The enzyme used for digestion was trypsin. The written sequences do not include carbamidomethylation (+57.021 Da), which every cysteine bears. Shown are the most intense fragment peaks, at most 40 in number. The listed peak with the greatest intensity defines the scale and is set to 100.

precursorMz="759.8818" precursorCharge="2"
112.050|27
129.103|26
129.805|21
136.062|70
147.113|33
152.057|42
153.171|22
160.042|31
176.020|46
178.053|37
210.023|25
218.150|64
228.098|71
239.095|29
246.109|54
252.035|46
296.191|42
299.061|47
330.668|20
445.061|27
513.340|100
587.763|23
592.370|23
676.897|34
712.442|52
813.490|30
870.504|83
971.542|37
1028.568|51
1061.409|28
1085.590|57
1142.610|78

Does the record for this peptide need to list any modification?
Nope.

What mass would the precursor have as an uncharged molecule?
First m/z − 1.00728, then × 2: 1517.749 Da.

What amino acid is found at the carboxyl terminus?
K, lysine.

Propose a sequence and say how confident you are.
TSGMGGGTGTGAAPVVAK - firm

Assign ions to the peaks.
mz,ion
129.103,y1-H2O
147.113,y1
218.150,y2
228.098,b3-H2O
246.109,b3
513.340,y5
712.442,y8
813.490,y9
870.504,y10
971.542,y11
1028.568,y12
1085.590,y13
1142.610,y14

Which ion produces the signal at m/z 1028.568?
m/z 1028.568 corresponds to y12, i.e. the last 12 residues (GTGTGAAPVVAK), charge 1+.